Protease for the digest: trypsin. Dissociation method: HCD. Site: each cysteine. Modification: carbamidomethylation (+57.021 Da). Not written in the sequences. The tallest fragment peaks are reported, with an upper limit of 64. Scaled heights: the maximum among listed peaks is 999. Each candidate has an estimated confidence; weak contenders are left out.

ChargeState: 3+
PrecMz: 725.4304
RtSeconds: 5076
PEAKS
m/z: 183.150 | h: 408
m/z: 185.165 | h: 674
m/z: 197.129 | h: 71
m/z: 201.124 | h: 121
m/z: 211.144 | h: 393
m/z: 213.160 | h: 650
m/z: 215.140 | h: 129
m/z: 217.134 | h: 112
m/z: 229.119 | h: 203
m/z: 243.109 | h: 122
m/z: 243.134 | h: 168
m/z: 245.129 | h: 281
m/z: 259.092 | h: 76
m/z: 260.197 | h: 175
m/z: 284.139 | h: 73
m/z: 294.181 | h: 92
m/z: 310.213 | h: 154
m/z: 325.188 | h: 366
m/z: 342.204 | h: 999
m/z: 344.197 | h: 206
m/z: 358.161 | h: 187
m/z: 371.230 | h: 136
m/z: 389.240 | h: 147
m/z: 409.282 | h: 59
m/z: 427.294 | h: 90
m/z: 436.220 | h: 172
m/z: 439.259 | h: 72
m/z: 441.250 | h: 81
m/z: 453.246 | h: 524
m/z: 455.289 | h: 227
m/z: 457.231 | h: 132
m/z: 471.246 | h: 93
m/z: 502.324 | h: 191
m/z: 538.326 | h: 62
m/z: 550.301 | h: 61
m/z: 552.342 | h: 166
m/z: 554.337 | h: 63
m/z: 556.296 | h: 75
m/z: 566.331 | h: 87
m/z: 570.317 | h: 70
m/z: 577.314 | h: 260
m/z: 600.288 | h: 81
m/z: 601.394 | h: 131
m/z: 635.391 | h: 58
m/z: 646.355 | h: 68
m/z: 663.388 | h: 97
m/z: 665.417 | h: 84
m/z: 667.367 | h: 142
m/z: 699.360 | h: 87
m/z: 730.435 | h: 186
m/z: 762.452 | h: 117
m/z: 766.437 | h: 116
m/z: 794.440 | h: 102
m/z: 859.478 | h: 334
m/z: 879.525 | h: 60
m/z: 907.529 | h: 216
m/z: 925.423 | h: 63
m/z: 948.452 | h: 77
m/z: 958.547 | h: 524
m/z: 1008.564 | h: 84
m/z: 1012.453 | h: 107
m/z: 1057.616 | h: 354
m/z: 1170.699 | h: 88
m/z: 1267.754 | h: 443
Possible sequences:
1. IVEIPLNQPLVVEEVIELK	secure
Mods: none; Intensity explained: 77%; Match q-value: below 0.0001
Assigned peaks:
183.150 IP-CO internal
185.165 a2
201.124 VE-CO internal
211.144 IP internal
213.160 b2
215.140 EI-CO internal
229.119 VE internal
243.109 NQ internal
243.134 EI internal
259.092 EE internal
260.197 y2
310.213 PLV internal
325.188 PLN internal
342.204 b3
358.161 VEE internal
371.230 y3-H2O
389.240 y3
409.282 PLVV internal
427.294 a4
453.246 PLNQ internal
455.289 b4
457.231 VVEE internal
471.246 EEVI internal
502.324 y4
538.326 PLVVE internal
550.301 PLNQP internal
552.342 b5
601.394 y5
663.388 PLNQPL internal
667.367 PLVVEE internal
730.435 y6
859.478 y7
879.525 a8
907.529 b8
958.547 y8
1057.616 y9
1170.699 y10
1267.754 y11